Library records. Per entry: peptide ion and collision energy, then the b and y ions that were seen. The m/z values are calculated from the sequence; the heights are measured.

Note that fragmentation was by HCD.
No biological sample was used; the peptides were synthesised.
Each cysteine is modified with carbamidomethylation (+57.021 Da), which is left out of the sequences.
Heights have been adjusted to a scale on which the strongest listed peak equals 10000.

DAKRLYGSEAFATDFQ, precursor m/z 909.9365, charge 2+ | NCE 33
m_z:147.076 abundance:9502 ann:y1 / m_z:187.071 abundance:1100 ann:b2 / m_z:294.145 abundance:6201 ann:y2 / m_z:409.172 abundance:700 ann:y3
m_z:446.238 abundance:500 ann:b8(2+) / m_z:471.267 abundance:2300 ann:b4 / m_z:510.219 abundance:500 ann:y4 / m_z:510.759 abundance:2400 ann:b9(2+)
m_z:546.278 abundance:7900 ann:b10(2+) / m_z:584.352 abundance:1400 ann:b5 / m_z:619.812 abundance:6699 ann:b11(2+) / m_z:655.330 abundance:3999 ann:b12(2+)
m_z:705.854 abundance:1899 ann:b13(2+) / m_z:747.415 abundance:3999 ann:b6 / m_z:763.368 abundance:10000 ann:b14(2+) / m_z:804.436 abundance:1801 ann:b7
m_z:836.902 abundance:800 ann:b15(2+) / m_z:891.468 abundance:1200 ann:b8 / m_z:1020.511 abundance:5098 ann:b9 / m_z:1091.548 abundance:6699 ann:b10
m_z:1238.616 abundance:3899 ann:b11 / m_z:1309.654 abundance:2700 ann:b12 / m_z:1410.701 abundance:800 ann:b13 / m_z:1525.728 abundance:1700 ann:b14

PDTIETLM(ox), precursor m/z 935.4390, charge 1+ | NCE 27
m_z:166.053 abundance:4099 ann:y1 / m_z:213.087 abundance:1500 ann:b2 / m_z:279.137 abundance:3000 ann:y2 / m_z:314.135 abundance:8501 ann:b3
m_z:380.185 abundance:2100 ann:y3 / m_z:427.219 abundance:5601 ann:b4 / m_z:509.228 abundance:2700 ann:y4 / m_z:556.261 abundance:10000 ann:b5
m_z:622.312 abundance:800 ann:y5 / m_z:657.309 abundance:8398 ann:b6 / m_z:723.359 abundance:300 ann:y6 / m_z:770.393 abundance:4500 ann:b7

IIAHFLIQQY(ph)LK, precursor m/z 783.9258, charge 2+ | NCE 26
m_z:147.113 abundance:1200 ann:y1 / m_z:227.175 abundance:1200 ann:b2 / m_z:260.197 abundance:1000 ann:y2 / m_z:298.213 abundance:400 ann:b3
m_z:435.271 abundance:2700 ann:b4 / m_z:503.227 abundance:1100 ann:y3 / m_z:532.816 abundance:300 ann:b9(2+) / m_z:582.340 abundance:3101 ann:b5
m_z:631.285 abundance:900 ann:y4 / m_z:635.323 abundance:7402 ann:y9(2+) / m_z:654.331 abundance:1500 ann:b10(2+) / m_z:670.842 abundance:10000 ann:y10(2+)
m_z:695.424 abundance:2400 ann:b6 / m_z:727.384 abundance:1801 ann:y11(2+) / m_z:759.344 abundance:1000 ann:y5 / m_z:808.508 abundance:2700 ann:b7
m_z:872.428 abundance:2800 ann:y6 / m_z:936.567 abundance:1000 ann:b8 / m_z:985.512 abundance:3999 ann:y7 / m_z:1064.625 abundance:500 ann:b9
m_z:1132.580 abundance:5098 ann:y8 / m_z:1269.639 abundance:1200 ann:y9 / m_z:1307.655 abundance:800 ann:b10 / m_z:1340.676 abundance:1500 ann:y10
m_z:1420.739 abundance:1100 ann:b11

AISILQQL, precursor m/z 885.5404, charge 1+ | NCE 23
m_z:260.160 abundance:2600 ann:y2 / m_z:385.245 abundance:5898 ann:b4 / m_z:388.219 abundance:6499 ann:y3 / m_z:498.329 abundance:4399 ann:b5
m_z:501.303 abundance:4399 ann:y4 / m_z:626.387 abundance:7500 ann:b6 / m_z:701.419 abundance:2400 ann:y6 / m_z:754.446 abundance:10000 ann:b7

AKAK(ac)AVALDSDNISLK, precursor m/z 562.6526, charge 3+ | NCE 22
m_z:147.113 abundance:600 ann:y1 / m_z:200.139 abundance:200 ann:b2 / m_z:256.663 abundance:200 ann:b5(2+) / m_z:260.197 abundance:400 ann:y2
m_z:306.197 abundance:900 ann:b6(2+) / m_z:341.716 abundance:2900 ann:b7(2+) / m_z:347.229 abundance:1500 ann:y3 / m_z:388.711 abundance:900 ann:y7(2+)
m_z:398.258 abundance:2100 ann:b8(2+) / m_z:441.282 abundance:700 ann:b4 / m_z:446.225 abundance:1000 ann:y8(2+) / m_z:455.771 abundance:1400 ann:b9(2+)
m_z:499.287 abundance:600 ann:b10(2+) / m_z:502.767 abundance:2600 ann:y9(2+) / m_z:512.319 abundance:1400 ann:b5 / m_z:538.285 abundance:900 ann:y10(2+)
m_z:574.356 abundance:900 ann:y5 / m_z:611.388 abundance:4199 ann:b6 / m_z:613.822 abundance:300 ann:b12(2+) / m_z:670.364 abundance:400 ann:b13(2+)
m_z:682.425 abundance:9199 ann:b7 / m_z:689.383 abundance:1801 ann:y6 / m_z:743.909 abundance:5400 ann:y14(2+) / m_z:776.415 abundance:5000 ann:y7
m_z:795.509 abundance:1400 ann:b8 / m_z:891.442 abundance:10000 ann:y8 / m_z:910.536 abundance:700 ann:b9 / m_z:1004.526 abundance:1700 ann:y9
m_z:1075.563 abundance:900 ann:y10 / m_z:1226.638 abundance:200 ann:b12

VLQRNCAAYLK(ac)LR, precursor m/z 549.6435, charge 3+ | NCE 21
m_z:175.119 abundance:200 ann:y1 / m_z:213.160 abundance:1400 ann:b2 / m_z:286.200 abundance:700 ann:y4(2+) / m_z:288.203 abundance:900 ann:y2
m_z:341.218 abundance:100 ann:b3 / m_z:367.732 abundance:1500 ann:y5(2+) / m_z:386.200 abundance:1000 ann:b6(2+) / m_z:403.250 abundance:600 ann:y6(2+)
m_z:421.719 abundance:2600 ann:b7(2+) / m_z:457.237 abundance:2900 ann:b8(2+) / m_z:458.309 abundance:2300 ann:y3 / m_z:538.769 abundance:1899 ann:b9(2+)
m_z:571.393 abundance:3701 ann:y4 / m_z:595.311 abundance:500 ann:b10(2+) / m_z:611.362 abundance:100 ann:b5 / m_z:653.856 abundance:1000 ann:y10(2+)
m_z:680.364 abundance:600 ann:b11(2+) / m_z:717.885 abundance:10000 ann:y11(2+) / m_z:734.456 abundance:4900 ann:y5 / m_z:771.393 abundance:100 ann:b6
m_z:774.427 abundance:2200 ann:y12(2+) / m_z:805.493 abundance:3601 ann:y6 / m_z:842.430 abundance:800 ann:b7 / m_z:876.530 abundance:500 ann:y7
m_z:913.467 abundance:2100 ann:b8 / m_z:1076.531 abundance:700 ann:b9

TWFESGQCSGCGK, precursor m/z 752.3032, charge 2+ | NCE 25
m_z:147.113 abundance:200 ann:y1 / m_z:204.134 abundance:800 ann:y2 / m_z:288.134 abundance:9600 ann:b2 / m_z:364.165 abundance:400 ann:y3
m_z:421.186 abundance:700 ann:y4 / m_z:435.203 abundance:1899 ann:b3 / m_z:508.218 abundance:1000 ann:y5 / m_z:564.245 abundance:900 ann:b4
m_z:608.740 abundance:2600 ann:y11(2+) / m_z:651.277 abundance:400 ann:b5 / m_z:668.249 abundance:1801 ann:y6 / m_z:701.779 abundance:700 ann:y12(2+)
m_z:708.299 abundance:100 ann:b6 / m_z:796.308 abundance:600 ann:y7 / m_z:836.357 abundance:200 ann:b7 / m_z:853.329 abundance:2800 ann:y8
m_z:940.361 abundance:5698 ann:y9 / m_z:1069.404 abundance:5400 ann:y10 / m_z:1216.472 abundance:10000 ann:y11

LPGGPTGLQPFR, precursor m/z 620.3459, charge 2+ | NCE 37
m_z:175.119 abundance:1100 ann:y1 / m_z:211.144 abundance:600 ann:b2 / m_z:268.166 abundance:300 ann:b3 / m_z:322.187 abundance:200 ann:y2
m_z:325.187 abundance:400 ann:b4 / m_z:419.240 abundance:3701 ann:y3 / m_z:458.256 abundance:1400 ann:y8(2+) / m_z:486.767 abundance:500 ann:y9(2+)
m_z:547.299 abundance:1700 ann:y4 / m_z:563.804 abundance:4900 ann:y11(2+) / m_z:580.309 abundance:500 ann:b7 / m_z:660.383 abundance:1100 ann:y5
m_z:717.404 abundance:3401 ann:y6 / m_z:818.452 abundance:2100 ann:y7 / m_z:915.505 abundance:3101 ann:y8 / m_z:972.526 abundance:3000 ann:y9
m_z:1029.548 abundance:10000 ann:y10 / m_z:1126.600 abundance:1600 ann:y11

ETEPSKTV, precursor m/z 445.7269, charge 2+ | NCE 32
m_z:118.086 abundance:800 ann:y1 / m_z:219.134 abundance:1000 ann:y2 / m_z:231.098 abundance:10000 ann:b2 / m_z:266.160 abundance:1700 ann:y5(2+)
m_z:347.229 abundance:2100 ann:y3 / m_z:360.140 abundance:800 ann:b3 / m_z:434.261 abundance:1400 ann:y4 / m_z:531.314 abundance:7202 ann:y5
m_z:660.356 abundance:1600 ann:y6 / m_z:773.368 abundance:300 ann:b7

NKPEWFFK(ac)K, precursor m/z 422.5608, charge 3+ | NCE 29
m_z:147.113 abundance:1300 ann:y1 / m_z:232.647 abundance:600 ann:y3(2+) / m_z:243.145 abundance:800 ann:b2 / m_z:306.181 abundance:1000 ann:y4(2+)
m_z:317.218 abundance:6299 ann:y2 / m_z:464.287 abundance:10000 ann:y3 / m_z:469.241 abundance:2500 ann:b4 / m_z:512.269 abundance:200 ann:y7(2+)
m_z:576.316 abundance:800 ann:y8(2+) / m_z:611.355 abundance:5698 ann:y4 / m_z:655.320 abundance:2100 ann:b5 / m_z:797.434 abundance:700 ann:y5

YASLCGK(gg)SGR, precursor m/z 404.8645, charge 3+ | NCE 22
m_z:175.119 abundance:300 ann:y1 / m_z:232.140 abundance:600 ann:y2 / m_z:235.108 abundance:3701 ann:b2 / m_z:281.159 abundance:300 ann:y4(2+)
m_z:309.670 abundance:900 ann:y5(2+) / m_z:319.172 abundance:2700 ann:y3 / m_z:322.140 abundance:400 ann:b3 / m_z:389.685 abundance:4600 ann:y6(2+)
m_z:435.224 abundance:200 ann:b4 / m_z:446.227 abundance:2200 ann:y7(2+) / m_z:489.743 abundance:10000 ann:y8(2+) / m_z:525.261 abundance:6602 ann:y9(2+)
m_z:561.310 abundance:600 ann:y4 / m_z:595.254 abundance:100 ann:b5 / m_z:618.332 abundance:3701 ann:y5 / m_z:778.362 abundance:3999 ann:y6
m_z:891.447 abundance:200 ann:y7

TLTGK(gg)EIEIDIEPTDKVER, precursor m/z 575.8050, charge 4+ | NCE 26
m_z:175.119 abundance:200 ann:y1 / m_z:215.139 abundance:3000 ann:b2 / m_z:266.166 abundance:200 ann:y4(2+) / m_z:316.187 abundance:300 ann:b3
m_z:401.207 abundance:700 ann:y10(3+) / m_z:422.730 abundance:1899 ann:y7(2+) / m_z:438.902 abundance:500 ann:y11(3+) / m_z:487.251 abundance:1000 ann:y8(2+)
m_z:493.761 abundance:300 ann:b8(2+) / m_z:519.610 abundance:200 ann:y13(3+) / m_z:531.325 abundance:200 ann:y4 / m_z:543.793 abundance:1600 ann:y9(2+)
m_z:601.307 abundance:4600 ann:y10(2+) / m_z:615.346 abundance:300 ann:b5 / m_z:643.337 abundance:1400 ann:y15(3+) / m_z:646.352 abundance:100 ann:y5
m_z:657.849 abundance:4299 ann:y11(2+) / m_z:662.344 abundance:1200 ann:y16(3+) / m_z:696.027 abundance:10000 ann:y17(3+) / m_z:722.370 abundance:2900 ann:y12(2+)
m_z:733.722 abundance:300 ann:y18(3+) / m_z:744.389 abundance:800 ann:b6 / m_z:747.400 abundance:100 ann:y6 / m_z:778.912 abundance:1000 ann:y13(2+)
m_z:843.433 abundance:1400 ann:y14(2+) / m_z:844.452 abundance:2700 ann:y7 / m_z:857.473 abundance:500 ann:b7 / m_z:964.502 abundance:100 ann:y15(2+)
m_z:973.495 abundance:700 ann:y8 / m_z:986.515 abundance:800 ann:b8 / m_z:1086.579 abundance:100 ann:y9 / m_z:1201.606 abundance:100 ann:y10